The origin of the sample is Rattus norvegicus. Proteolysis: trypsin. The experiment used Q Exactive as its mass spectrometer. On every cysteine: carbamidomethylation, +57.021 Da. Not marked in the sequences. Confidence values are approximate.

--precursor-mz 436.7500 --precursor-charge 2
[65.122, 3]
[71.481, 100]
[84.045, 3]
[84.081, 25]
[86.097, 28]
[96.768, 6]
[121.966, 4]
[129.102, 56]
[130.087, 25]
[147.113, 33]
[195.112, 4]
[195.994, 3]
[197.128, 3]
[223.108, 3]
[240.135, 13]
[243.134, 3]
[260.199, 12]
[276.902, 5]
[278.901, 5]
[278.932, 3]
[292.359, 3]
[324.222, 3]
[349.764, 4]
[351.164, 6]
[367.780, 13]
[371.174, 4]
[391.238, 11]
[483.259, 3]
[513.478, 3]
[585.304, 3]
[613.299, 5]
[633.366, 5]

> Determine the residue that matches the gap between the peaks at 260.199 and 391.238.
The peaks are 131.039 apart, matching methionine (M) with residue mass 131.040.

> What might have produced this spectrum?
[-17.0265]-QKEIMIK, probability 0.98

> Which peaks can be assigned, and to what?
y1 147.11
y2 260.20
y3 391.24
y5 633.37
b2 240.14
b5 613.30
y1-H2O 129.10
y1-NH3 130.09
b2-NH3 223.11
b3-H2O 351.16
a1 84.05
a5 585.30
imm K-NH3 84.08
imm L/I 86.10

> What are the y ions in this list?
y1, y2, y3 and y5.